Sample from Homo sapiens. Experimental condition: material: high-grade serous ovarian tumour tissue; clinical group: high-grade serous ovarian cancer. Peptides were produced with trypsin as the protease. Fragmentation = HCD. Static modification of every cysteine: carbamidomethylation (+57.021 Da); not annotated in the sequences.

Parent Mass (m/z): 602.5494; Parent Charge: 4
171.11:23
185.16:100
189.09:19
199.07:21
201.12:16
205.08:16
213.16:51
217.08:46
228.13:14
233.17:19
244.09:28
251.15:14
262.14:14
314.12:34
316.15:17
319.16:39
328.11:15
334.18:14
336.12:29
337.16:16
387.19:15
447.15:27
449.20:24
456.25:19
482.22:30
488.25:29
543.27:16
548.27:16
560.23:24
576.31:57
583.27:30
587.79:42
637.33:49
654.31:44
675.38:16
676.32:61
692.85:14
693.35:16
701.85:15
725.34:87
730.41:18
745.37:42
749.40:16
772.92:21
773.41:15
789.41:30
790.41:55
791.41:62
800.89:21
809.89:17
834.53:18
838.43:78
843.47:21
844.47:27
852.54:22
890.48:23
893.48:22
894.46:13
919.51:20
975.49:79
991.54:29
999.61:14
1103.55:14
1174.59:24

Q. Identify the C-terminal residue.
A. Lysine, i.e. K.

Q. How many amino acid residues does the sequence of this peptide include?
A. The peptide has 22 residues.

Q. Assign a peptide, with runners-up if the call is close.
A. LVQDYGLESEVAQHLAATYGDK (firm, 99%)

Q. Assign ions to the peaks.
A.
ion	m/z
internal GL	171.11
a2	185.16
internal ES-28	189.09
internal ES-18	199.07
b2	213.16
internal ES	217.08
internal VQ	228.13
internal QD	244.09
internal HL	251.15
y2	262.14
internal SEV	316.15
y3	319.16
internal YGL	334.18
internal DYG	336.12
internal AQH	337.16
internal GLES	387.19
internal DYGL	449.20
b4	456.25
y4	482.22
y9^2	488.25
y10-18^2	543.27
y5	583.27
y11^2	587.79
y12^2	637.33
y6	654.31
b6	676.32
y13-18^2	692.85
y13-18^2 13C	693.35
y13^2	701.85
y7	725.34
y14^2	745.37
b7	789.41
y15-18^2	800.89
y15^2	809.89
y8	838.43
y9	975.49
y10	1103.55
y11	1174.59

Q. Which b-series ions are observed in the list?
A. b2, b4, b6 and b7.

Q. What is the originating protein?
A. Glycerol-3-phosphate dehydrogenase, mitochondrial (GPD2, P43304), residues 483 to 504.

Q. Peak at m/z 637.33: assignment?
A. m/z 637.33 is labelled y12^2, which refers to the last 12 residues (VAQHLAATYGDK), charge 2+.